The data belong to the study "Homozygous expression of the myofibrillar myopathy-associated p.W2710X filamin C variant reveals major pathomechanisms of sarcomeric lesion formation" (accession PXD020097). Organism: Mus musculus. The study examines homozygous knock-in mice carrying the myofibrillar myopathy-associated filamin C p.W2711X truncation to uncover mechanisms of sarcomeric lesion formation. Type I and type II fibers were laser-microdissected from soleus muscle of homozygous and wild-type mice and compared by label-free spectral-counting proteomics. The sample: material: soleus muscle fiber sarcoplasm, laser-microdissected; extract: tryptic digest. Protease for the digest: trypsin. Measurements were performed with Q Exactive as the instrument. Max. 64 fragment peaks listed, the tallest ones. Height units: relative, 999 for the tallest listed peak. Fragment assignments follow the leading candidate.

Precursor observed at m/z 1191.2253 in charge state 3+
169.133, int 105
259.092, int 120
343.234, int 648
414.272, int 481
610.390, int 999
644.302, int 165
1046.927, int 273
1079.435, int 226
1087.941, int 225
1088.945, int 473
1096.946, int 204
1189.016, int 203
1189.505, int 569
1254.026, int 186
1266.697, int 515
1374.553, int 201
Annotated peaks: b2 (259.092) | y3 (343.234) | y4 (414.272) | y6 (610.390) | b17-H2O²⁺ (1087.941) | b17²⁺ (1096.946) | b19²⁺ (1189.016) | y12 (1266.697)
Leading candidate: EEYIHEEEEHLHEEEETIAEEEVVPVAPVK (prob. 0.60)
Precursor neutral mass: 3570.654 Da